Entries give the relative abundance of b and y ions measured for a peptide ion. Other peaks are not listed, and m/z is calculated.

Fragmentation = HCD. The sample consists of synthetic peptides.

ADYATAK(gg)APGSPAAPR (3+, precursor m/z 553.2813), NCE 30
752.405,"1000" = y8; 511.299,"550" = y5; 823.442,"350" = y9; 256.153,"310" = y5++; 376.706,"270" = y8++; 350.135,"220" = b3; 655.352,"200" = y7; 187.071,"110" = b2;
414.246,"110" = y4; 598.331,"100" = y6; 533.294,"90" = y10++; 568.812,"70" = y11++; 619.336,"70" = y12++; 272.172,"60" = y2; 343.209,"60" = y3; 654.855,"60" = y13++;
421.172,"50" = b4; 906.432,"50" = b8; 522.219,"40" = b5; 593.257,"40" = b6; 412.225,"30" = y9++; 736.386,"30" = y14++; 1065.580,"30" = y10; 299.669,"20" = y6++;
835.394,"20" = b7

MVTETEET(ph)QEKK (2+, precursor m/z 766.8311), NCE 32
231.116,"1000" = b2; 651.777,"650" = y10++; 1302.546,"650" = y10; 1072.456,"360" = y8; 332.164,"350" = b3; 147.113,"220" = y1; 275.208,"220" = y2; 971.408,"200" = y7

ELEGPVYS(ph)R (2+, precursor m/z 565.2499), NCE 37
175.119,"1000" = y1; 243.134,"750" = b2; 758.323,"340" = y6; 342.117,"190" = y2

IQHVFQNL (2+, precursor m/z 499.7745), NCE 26
753.404,"1000" = b6; 478.277,"724" = b4; 867.447,"681" = b7; 246.145,"638" = y2; 625.346,"575" = b5; 132.102,"553" = y1; 434.227,"426" = b7++; 379.209,"383" = b3;
377.206,"234" = b6++; 242.150,"106" = b2; 757.399,"106" = y6; 885.458,"106" = y7; 521.272,"85" = y4; 374.203,"64" = y3; 313.176,"43" = b5++